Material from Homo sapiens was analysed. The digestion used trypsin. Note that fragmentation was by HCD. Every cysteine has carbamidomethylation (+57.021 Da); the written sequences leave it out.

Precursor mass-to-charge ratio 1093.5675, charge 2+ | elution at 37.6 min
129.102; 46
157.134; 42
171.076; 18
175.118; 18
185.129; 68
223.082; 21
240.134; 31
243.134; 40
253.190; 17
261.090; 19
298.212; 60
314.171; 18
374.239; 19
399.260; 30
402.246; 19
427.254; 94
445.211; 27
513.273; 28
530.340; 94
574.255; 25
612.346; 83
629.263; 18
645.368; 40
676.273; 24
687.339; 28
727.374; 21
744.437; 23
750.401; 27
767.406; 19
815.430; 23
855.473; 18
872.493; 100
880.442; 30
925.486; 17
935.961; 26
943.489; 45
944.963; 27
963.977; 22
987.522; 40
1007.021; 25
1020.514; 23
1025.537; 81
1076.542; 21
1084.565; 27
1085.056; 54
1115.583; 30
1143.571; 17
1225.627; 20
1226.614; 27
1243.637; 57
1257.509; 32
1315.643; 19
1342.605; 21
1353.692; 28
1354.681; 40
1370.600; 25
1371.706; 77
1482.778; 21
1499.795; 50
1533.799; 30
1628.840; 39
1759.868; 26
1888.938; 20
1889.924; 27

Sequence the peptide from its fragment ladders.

A precursor at m/z 1093.5675 with charge 2+ means a neutral mass of 2185.120 Da.

y series, read from the C-terminus, beginning at water plus a proton (19.018):
y 374.239: +355.221 = a gap that this step does not resolve
y 530.340: +156.101 = R
y 645.368: +115.028 = D
y 744.437: +99.069 = V
y 872.493: +128.056 = Q
y 987.522: +115.029 = D
y 1115.583: +128.061 = Q
y 1243.637: +128.054 = Q
y 1371.706: +128.069 = Q
y 1499.795: +128.089 = K
y 1628.840: +129.045 = E
y 1759.868: +131.028 = M
The whole peptide (MH+) lies 426.26 above the last y ion, matching a gap that this step does not resolve

Reading the b ions from the N-terminus, with a proton (1.007) as the start:
b2 185.129: +184.122 = possibly A + L/I (order not shown)
b3 298.212: +113.083 = L/I
b4 427.254: +129.042 = E
b6 687.339: +260.085 = possibly E + M (order not shown)
b7 815.430: +128.091 = K
b8 943.489: +128.059 = Q

What the steps support is [184.122 Da]LEMEKQQQDQVDR[355.221 Da]; they leave the rest open. Any L could be I.

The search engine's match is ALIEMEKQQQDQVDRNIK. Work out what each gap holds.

- AL: calculated 184.121, observed 184.122
- NIK: calculated 355.222, observed 355.221
The whole peptide comes to 2185.116 Da, against 2185.120 measured.

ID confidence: secure
Matched peaks:
y1-H2O: 129.102
a2: 157.134
b2: 185.129
internal-IE: 243.134
internal-EM: 261.090
b3: 298.212
y3: 374.239
a4: 399.260
b4: 427.254
y4: 530.340
y5: 645.368
b6: 687.339
y6: 744.437
y12²⁺: 750.401
b7: 815.430
y7-NH3: 855.473
y7: 872.493
y14²⁺: 880.442
b8-H2O: 925.486
y15-H2O²⁺: 935.961
b8: 943.489
y15²⁺: 944.963
b16²⁺: 963.977
y8: 987.522
b17²⁺: 1020.514
prec-H2O²⁺: 1084.565
prec-NH3²⁺: 1085.056
y9: 1115.583
y10-H2O: 1225.627
y10-NH3: 1226.614
y10: 1243.637
y11-H2O: 1353.692
y11-NH3: 1354.681
y11: 1371.706
y12-NH3: 1482.778
y12: 1499.795
y13: 1628.840
y14: 1759.868
y15: 1888.938